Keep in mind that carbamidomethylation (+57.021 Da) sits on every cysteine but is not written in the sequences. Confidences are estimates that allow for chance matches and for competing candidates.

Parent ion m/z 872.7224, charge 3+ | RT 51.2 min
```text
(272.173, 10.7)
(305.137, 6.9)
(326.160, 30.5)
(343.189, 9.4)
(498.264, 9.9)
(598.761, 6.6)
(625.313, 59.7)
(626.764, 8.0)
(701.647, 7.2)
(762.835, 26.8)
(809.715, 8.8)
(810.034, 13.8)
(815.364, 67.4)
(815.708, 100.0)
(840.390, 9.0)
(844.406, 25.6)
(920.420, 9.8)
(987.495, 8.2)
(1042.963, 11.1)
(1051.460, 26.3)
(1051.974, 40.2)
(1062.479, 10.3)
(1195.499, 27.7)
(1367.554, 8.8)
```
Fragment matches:
y(11)(2+)	625.313
y(13)(2+)	762.835
y(18)(2+)	1051.460
y(7)-NH3	844.406
y(18)-NH3(2+)	1042.963
y(9)-NH3	1062.479
b(7)	840.390
b(11)	1367.554
b(10)(2+)	626.764
Leading candidate: GDWRPEVHDCDGLSMWTGRGER
Assignment confidence: weak

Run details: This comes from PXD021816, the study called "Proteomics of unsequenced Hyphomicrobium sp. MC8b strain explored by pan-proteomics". Species of origin: Hyphomicrobium sp. MC8b. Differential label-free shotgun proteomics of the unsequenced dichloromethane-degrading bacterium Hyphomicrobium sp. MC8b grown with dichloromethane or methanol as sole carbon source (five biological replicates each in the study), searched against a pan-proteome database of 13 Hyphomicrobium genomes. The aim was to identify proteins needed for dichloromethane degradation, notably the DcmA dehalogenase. Recorded for this sample: strain: MC8b; material: cells; medium: mineral minimal medium; time: exponential phase; genome: PRJEB40967. The proteins were cleaved with trypsin. What were the spectra measured on? Q Exactive HF.